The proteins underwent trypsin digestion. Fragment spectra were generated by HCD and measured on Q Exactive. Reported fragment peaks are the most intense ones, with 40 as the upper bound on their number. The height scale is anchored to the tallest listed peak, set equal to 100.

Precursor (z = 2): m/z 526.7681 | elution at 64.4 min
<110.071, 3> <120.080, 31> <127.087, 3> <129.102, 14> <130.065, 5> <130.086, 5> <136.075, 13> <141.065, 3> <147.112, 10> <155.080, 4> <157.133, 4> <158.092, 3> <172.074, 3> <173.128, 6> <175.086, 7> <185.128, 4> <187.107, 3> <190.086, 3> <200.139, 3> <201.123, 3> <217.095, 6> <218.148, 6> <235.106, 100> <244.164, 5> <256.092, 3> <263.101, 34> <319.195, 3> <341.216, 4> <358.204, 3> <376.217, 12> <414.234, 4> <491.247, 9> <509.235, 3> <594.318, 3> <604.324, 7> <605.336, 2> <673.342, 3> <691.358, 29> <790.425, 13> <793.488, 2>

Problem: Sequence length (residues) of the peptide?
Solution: A total of 10 residues.

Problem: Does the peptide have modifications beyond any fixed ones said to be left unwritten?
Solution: Yes, it is modified: deamidation on N6.

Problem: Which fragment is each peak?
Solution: 147.112: y1, 218.148: y2, 319.195: y3, 376.217: y4, 491.247: y5, 604.324: y6, 691.358: y7, 790.425: y8, 263.101: b2, 129.102: y1-H2O, 130.086: y1-NH3, 200.139: y2-H2O, 201.123: y2-NH3, 358.204: y4-H2O, 673.342: y7-H2O, 235.106: a2, 187.107: int(VS), 120.080: imm(F)

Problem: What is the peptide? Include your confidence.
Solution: DFVSIN[Deamidated]GTAK
Certainty: near certain, 99%

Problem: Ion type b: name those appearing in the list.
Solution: b2.

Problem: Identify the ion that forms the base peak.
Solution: m/z 235.106: a2, the first 2 residues (DF), charge 1+, minus CO.

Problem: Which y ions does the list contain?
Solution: y1, y2, y3, y4, y5, y6, y7 and y8.